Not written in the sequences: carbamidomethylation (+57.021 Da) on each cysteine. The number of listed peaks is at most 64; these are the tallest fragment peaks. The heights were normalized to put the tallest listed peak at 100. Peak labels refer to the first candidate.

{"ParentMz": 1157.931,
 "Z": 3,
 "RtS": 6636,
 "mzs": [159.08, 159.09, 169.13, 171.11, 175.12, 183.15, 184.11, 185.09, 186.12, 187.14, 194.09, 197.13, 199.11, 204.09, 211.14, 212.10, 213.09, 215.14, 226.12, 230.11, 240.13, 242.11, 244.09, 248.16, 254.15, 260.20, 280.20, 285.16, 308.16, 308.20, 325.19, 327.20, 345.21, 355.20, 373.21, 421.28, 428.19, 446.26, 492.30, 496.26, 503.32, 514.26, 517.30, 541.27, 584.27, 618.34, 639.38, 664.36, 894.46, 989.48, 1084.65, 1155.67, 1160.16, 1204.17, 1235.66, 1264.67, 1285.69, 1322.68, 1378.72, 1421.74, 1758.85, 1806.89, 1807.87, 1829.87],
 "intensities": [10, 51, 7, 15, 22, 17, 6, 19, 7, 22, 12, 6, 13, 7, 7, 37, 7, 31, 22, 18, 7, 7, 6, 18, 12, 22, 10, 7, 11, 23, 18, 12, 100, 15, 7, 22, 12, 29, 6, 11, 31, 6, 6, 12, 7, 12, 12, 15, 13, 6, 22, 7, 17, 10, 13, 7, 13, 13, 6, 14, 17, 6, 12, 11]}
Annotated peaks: 248.16: y2, 345.21: y3, 446.26: y4, 517.30: y5, 664.36: y6, 1084.65: y10, 1155.67: y11, 1160.16: y22(2+), 1421.74: y27(2+), 215.14: b2, 373.21: b4, 327.20: y3-H2O, 197.13: b2-H2O, 254.15: b3-H2O, 355.20: b4-H2O, 541.27: b5-H2O, 187.14: a2, 159.08: TG internal, 171.11: GL internal, 183.15: PI-CO internal, 185.09: SP internal, 199.11: TP internal, 211.14: PI internal, 226.12: PQ internal, 308.20: PPI internal, 421.28: PPII internal, 159.09: immonium W
Best match: LTGTWASDAYSPQGLRPVVSTEAPPIIFATPTK
Estimated confidence: 90%
Other contenders: none found
Elemental formula: C159H247N39O48
Share of listed intensity explained: 55%
Bond coverage: 11 of 32
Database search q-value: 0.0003
From protein: Cytochrome c oxidase subunit 7A2 like (COX7A2L, A0ABI7Z4C6)
Protein positions: 12-44
Species: Felis catus
Observed mass: 3470.771 Da

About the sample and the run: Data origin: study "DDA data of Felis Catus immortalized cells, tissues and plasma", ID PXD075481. Sample organism: Felis catus. The sample: material: brain tissue; health: healthy. The digest was prepared with trypsin. Which instrument and fragmentation? Q Exactive HF and HCD.